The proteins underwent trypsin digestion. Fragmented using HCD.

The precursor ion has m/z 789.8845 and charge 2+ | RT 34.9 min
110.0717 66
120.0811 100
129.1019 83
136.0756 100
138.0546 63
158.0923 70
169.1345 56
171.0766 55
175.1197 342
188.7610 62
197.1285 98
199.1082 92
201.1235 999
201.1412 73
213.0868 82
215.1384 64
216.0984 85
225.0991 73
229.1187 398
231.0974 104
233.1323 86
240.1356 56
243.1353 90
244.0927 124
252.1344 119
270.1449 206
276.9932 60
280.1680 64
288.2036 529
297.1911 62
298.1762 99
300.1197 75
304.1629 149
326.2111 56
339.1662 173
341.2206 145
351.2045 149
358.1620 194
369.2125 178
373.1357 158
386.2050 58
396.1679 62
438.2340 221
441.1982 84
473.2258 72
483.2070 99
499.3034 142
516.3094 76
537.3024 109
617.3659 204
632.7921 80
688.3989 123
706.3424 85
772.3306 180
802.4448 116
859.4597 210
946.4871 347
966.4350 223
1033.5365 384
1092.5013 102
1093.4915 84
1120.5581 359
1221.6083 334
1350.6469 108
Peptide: DLETSSSGNASLIER (almost certain)
Modifications: none; Formula: C63H107N19O28; Theoretical neutral mass: 1577.7533 Da; Intensity explained: 50%; Bonds covered: 11 of 14; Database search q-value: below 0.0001; Observed mass: 1577.754 Da; Order not shown by the fragments: D1-L2, S11-I13
Fragment ions:
201.1235: a_2
229.1187: b_2
1033.5365: y_10
1120.5581: y_11
946.4871: y_9
175.1197: y_1
1221.6083: y_12
859.4597: y_8
617.3659: y_5
358.1620: b_3
304.1629: y_2
688.3989: y_6
802.4448: y_7
1350.6469: y_13
231.0974: ET internal
243.1353: LE internal
441.1982: b_4-H2O
213.0868: ET-H2O internal
158.0923: y_1-NH3
215.1384: LE-CO internal
386.2050: NASL internal